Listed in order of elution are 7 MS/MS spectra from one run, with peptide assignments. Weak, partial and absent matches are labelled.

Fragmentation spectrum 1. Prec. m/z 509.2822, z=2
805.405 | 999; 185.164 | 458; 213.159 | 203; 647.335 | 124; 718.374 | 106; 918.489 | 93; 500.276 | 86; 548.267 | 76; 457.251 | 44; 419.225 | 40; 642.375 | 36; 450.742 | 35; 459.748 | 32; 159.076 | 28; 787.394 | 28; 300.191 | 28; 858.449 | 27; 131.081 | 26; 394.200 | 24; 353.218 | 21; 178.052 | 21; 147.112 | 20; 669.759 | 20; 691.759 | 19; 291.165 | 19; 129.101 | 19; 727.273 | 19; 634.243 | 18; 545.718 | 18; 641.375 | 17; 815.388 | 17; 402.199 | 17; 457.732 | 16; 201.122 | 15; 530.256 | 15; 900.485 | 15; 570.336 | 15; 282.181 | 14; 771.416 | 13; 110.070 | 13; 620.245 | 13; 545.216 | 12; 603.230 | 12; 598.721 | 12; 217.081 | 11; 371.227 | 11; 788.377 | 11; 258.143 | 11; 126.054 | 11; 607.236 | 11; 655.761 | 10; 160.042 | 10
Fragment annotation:
ion	m/z
y1	147.112
y3	291.165
y4	419.225
y5	548.267
y6	647.335
y7	718.374
y8	805.405
y9	918.489
y9^2+	459.748
b2	213.159
b3	300.191
b4	371.227
y1-H2O	129.101
y4-NH3	402.199
y5-H2O	530.256
y8-H2O	787.394
y8-NH3	788.377
y8-H2O^2+	394.200
y9-H2O	900.485
y9-H2O^2+	450.742
b3-H2O	282.181
b4-H2O	353.218
a2	185.164
precursor-H2O^2+	500.276
int(SA-CO)	131.081
int(SA)	159.076
int(LS)	201.122
int(SAV)	258.143
Matches: {"VLSAVEQGSK": 0.99}

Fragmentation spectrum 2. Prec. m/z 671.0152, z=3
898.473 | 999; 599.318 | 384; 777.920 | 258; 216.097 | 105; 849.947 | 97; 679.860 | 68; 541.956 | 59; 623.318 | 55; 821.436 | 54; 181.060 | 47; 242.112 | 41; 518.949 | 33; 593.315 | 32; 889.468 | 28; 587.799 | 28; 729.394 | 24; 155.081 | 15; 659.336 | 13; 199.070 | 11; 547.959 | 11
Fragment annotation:
ion	m/z
y12^2+	587.799
y13^2+	623.318
y14^2+	679.860
y15^2+	729.394
y16^2+	777.920
y17^2+	821.436
y18^2+	849.947
y19^2+	898.473
y19^3+	599.318
b2	216.097
y19-H2O^2+	889.468
b2-NH3	199.070
int(PG)	155.081
int(PGS)	242.112
Matches: {"SQPGSPVLAAQGSSRPGTASR": 0.90}

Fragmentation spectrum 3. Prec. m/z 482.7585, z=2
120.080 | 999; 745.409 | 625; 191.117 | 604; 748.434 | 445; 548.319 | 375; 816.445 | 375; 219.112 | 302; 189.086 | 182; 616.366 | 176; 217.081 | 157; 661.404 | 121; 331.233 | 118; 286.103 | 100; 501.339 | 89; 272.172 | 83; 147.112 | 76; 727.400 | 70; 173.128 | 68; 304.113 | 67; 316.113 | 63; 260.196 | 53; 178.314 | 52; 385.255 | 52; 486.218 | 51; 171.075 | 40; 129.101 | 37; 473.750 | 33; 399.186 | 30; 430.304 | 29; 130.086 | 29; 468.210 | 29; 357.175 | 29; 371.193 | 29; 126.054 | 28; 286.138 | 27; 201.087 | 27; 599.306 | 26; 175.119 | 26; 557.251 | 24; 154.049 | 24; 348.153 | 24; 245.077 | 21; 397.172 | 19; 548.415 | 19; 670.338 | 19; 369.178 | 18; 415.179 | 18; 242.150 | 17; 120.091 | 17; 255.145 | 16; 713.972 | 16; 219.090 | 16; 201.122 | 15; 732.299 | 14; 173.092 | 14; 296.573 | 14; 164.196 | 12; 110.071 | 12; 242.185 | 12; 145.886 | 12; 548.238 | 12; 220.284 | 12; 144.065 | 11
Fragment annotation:
ion	m/z
y1	175.119
y2	272.172
y3	385.255
y4	548.319
y5	661.404
y6	748.434
b2	217.081
b3	304.113
y2-NH3	255.145
b3-H2O	286.103
b4-H2O	399.186
a2	189.086
precursor-H2O^2+	473.750
Matches: {"SESIYIPR": 0.99}

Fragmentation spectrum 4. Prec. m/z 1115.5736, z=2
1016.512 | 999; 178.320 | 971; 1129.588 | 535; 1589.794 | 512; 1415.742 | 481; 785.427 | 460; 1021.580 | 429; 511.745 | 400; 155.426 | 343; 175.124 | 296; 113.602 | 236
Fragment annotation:
ion	m/z
y8	785.427
y11	1016.512
y12	1129.588
y15	1415.742
y17	1589.794
Matches: {"LASAAINSSSQALGSSPAVQGASR": 0.60, "none of these": 0.40}

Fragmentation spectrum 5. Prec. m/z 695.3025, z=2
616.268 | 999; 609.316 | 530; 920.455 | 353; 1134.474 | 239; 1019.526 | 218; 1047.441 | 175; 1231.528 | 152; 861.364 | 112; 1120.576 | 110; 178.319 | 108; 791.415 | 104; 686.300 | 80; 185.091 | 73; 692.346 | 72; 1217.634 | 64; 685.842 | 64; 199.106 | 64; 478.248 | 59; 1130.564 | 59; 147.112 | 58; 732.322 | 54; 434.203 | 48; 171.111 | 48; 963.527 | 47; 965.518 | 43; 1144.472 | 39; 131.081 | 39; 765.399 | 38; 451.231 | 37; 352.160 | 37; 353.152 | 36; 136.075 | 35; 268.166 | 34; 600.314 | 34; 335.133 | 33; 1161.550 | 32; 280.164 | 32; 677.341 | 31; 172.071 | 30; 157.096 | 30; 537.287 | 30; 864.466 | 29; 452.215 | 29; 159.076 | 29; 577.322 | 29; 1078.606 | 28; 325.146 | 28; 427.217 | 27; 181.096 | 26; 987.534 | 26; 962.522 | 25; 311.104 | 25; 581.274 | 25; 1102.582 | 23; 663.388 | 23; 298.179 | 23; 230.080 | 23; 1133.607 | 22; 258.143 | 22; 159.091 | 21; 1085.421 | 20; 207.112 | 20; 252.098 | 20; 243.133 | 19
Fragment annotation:
ion	m/z
y1	147.112
y5	732.322
y6	861.364
y7	1047.441
y8	1134.474
y9	1231.528
y9^2+	616.268
b2	159.076
y2-H2O	258.143
b4-H2O	325.146
a2	131.081
precursor-H2O^2+	686.300
W immonium	159.091
Matches: {"GTPSWEEC[Nethylmaleimide]VEK": 0.99}
Further peaks fit a co-eluting peptide: GNPTVEVDVTTEK [z=2] - b2 172.071, y4 478.248, y5 577.322, y6 692.346, y7 791.415, y8 920.455, y9 1019.526, y10 1120.576

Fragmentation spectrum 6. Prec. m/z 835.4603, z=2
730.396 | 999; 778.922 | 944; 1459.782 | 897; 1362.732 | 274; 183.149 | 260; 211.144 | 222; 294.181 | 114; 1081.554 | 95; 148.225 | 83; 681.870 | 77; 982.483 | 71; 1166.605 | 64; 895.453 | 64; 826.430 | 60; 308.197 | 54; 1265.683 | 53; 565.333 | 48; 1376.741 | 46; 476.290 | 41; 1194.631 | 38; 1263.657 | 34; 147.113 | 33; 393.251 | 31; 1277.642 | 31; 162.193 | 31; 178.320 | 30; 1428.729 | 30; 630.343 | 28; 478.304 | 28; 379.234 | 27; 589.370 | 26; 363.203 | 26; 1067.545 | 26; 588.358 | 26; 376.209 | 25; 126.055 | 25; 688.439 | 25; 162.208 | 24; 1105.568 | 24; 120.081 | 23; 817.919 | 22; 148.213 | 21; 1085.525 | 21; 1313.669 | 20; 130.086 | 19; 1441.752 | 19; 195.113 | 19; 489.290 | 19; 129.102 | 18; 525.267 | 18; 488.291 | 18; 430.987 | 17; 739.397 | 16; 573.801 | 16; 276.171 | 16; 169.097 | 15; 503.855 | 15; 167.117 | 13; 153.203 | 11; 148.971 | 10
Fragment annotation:
ion	m/z
y1	147.113
y2	294.181
y3	393.251
y5	565.333
y8	895.453
y9	982.483
y10	1081.554
y11	1194.631
y12	1265.683
y13	1362.732
y13^2+	681.870
y14	1459.782
y14^2+	730.396
y15^2+	778.922
b2	211.144
b3	308.197
b5	476.290
b6	589.370
b7	688.439
b14	1376.741
y1-H2O	129.102
y1-NH3	130.086
y2-H2O	276.171
y14-H2O	1441.752
a2	183.149
int(PP-CO)	167.117
int(PA)	169.097
int(PP)	195.113
int(PPPA)	363.203
int(PPAI)	379.234
int(PPAIV)	478.304
F immonium	120.081
Matches: {"LPPPAIVSNTDTAVFK": 0.99}

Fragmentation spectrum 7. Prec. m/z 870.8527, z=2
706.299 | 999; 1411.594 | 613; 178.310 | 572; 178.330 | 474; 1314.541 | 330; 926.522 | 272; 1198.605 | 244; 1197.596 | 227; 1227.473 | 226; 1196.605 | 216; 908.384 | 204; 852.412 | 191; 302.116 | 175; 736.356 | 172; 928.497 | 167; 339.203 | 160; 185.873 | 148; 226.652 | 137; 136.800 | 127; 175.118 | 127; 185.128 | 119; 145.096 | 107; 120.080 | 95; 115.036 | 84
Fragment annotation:
ion	m/z
y1	175.118
y7	908.384
y11	1314.541
y12	1411.594
y12^2+	706.299
a2	302.116
F immonium	120.080
Matches: {"TC[Nethylmaleimide]PSGDFGDFSC[Nethylmaleimide]VR": 0.90}

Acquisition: The study covers Yarrowia lipolytica and Rhodotorula toruloides. Cleaved with trypsin. Fragmented by HCD.